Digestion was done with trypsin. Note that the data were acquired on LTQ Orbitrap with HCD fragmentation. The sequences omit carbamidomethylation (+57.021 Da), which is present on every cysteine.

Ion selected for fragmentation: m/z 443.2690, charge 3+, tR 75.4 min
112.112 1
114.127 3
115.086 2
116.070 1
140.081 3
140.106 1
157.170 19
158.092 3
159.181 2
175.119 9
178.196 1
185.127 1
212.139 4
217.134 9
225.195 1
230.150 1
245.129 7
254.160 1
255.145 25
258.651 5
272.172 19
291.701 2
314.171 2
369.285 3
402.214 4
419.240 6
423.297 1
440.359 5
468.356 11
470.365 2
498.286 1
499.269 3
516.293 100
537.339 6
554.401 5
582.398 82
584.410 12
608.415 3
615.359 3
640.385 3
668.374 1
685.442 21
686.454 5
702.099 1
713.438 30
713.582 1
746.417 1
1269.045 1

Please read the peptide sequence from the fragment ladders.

With m/z 443.2690 and charge 3+, the precursor has a neutral mass of 1326.785 Da.

Series: y; read from: C-terminus; start: water plus a proton (19.018):
y1 175.119: +156.101 = R
y2 272.172: +97.053 = P
y3 419.240: +147.068 = F
y4 516.293: +97.053 = P
y5 615.359: +99.066 = V
From the last y ion to the whole peptide (MH+): 712.43 = an unresolved gap

Beginning at a proton (1.007), read the b ions from the N-terminus:
b? 369.285: +368.278 = an unresolved gap
b? 468.356: +99.071 = V
b? 582.398: +114.042 = N
b? 713.438: +131.040 = M

These steps get as far as <gap 368.278>VNMVPFPR, leaving the gaps open.

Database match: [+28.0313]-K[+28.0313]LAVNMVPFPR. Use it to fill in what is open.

368.278: [+28.0313]-K[+28.0313]LA, 368.279 by calculation
Total: 1326.785 Da calculated, 1326.785 Da from the precursor.

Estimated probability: 0.90
Fragment matches: 516.293: y4 | 582.398: b5 | 713.438: b6 | 255.145: y2-17 | 685.442: a6 | 272.172: y2 | 157.170: a1 | 468.356: b4 | 217.134: internal PF-28 | 175.119: y1 | 245.129: internal PF | 419.240: y3 | 554.401: a5 | 258.651: y4^2 | 440.359: a4 | 402.214: y3-17 | 369.285: b3 | 499.269: y4-17 | 615.359: y5 | 158.092: y1-17 | 291.701: b5^2 | 254.160: y2-18 | 185.127: internal LA | 498.286: y4-18